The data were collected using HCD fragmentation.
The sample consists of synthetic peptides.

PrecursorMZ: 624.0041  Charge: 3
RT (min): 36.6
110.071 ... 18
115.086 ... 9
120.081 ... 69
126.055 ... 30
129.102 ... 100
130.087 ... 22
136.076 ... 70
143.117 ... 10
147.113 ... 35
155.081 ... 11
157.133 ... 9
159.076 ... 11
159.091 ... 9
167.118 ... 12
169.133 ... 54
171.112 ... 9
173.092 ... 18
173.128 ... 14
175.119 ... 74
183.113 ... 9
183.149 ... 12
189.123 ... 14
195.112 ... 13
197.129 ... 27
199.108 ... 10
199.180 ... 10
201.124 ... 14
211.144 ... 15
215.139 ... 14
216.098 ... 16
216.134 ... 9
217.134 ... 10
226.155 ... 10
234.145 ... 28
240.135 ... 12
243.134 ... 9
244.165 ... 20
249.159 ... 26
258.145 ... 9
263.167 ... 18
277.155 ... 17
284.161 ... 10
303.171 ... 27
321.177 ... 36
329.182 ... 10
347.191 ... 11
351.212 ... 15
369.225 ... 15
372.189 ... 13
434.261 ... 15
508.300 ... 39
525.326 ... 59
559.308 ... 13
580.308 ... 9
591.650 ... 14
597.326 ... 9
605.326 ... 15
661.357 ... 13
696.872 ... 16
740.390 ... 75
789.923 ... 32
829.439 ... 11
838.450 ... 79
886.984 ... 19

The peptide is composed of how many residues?
Length: 17 residues.

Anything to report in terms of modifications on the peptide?
The answer is no.

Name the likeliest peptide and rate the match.
PPPVSAQSAFSYIPPRR
Estimated probability: 99%
Other contenders: none found

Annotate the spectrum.
mz,ion
175.119,y1
525.326,y4
263.167,y4++
597.326,y10++
661.357,y11++
696.872,y12++
740.390,y13++
789.923,y14++
838.450,y15++
886.984,y16++
591.650,y16+++
195.112,b2
508.300,y4-NH3
829.439,y15-H2O++
167.118,a2
159.076,int. SA
169.133,int. PV-CO
183.149,int. IP-CO
197.129,int. PV
211.144,int. IP
216.098,int. QS
240.135,int. VSA-H2O
249.159,int. YI-CO
258.145,int. VSA
277.155,int. YI
284.161,int. PVS
351.212,int. PPR
580.308,int. PPVSAQ
120.081,imm(F)
136.076,imm(Y)